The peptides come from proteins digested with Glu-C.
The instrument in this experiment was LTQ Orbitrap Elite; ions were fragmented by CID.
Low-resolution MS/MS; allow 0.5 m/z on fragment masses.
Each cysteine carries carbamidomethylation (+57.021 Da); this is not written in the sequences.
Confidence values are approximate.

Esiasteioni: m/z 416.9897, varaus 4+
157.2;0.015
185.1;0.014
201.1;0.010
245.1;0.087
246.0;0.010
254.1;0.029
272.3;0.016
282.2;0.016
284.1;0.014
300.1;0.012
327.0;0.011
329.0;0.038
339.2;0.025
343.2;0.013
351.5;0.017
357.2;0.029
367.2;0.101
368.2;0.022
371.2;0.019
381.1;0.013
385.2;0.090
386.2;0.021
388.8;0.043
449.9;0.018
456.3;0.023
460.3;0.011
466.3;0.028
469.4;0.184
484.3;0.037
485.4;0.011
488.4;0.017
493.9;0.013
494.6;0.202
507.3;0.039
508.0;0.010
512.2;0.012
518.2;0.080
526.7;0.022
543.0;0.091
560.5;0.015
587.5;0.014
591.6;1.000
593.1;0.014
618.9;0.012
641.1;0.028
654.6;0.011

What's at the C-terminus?
E, glutamate.

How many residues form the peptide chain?
Length: 15 residues.

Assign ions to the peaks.
245.1: y2
254.1: b3-H2O
357.2: a4
367.2: b4-H2O
368.2: b4-H2O M+1
385.2: b4
386.2: b4 M+1
456.3: a5
466.3: b5-H2O
484.3: b5
485.4: b5 M+1
494.6: y13 3+
507.3: y8 2+
543.0: y9 2+
591.6: y10 2+
641.1: y11 2+

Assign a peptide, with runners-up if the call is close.
LASLVPADKFKLHPE, probability 0.99

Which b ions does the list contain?
b4 and b5.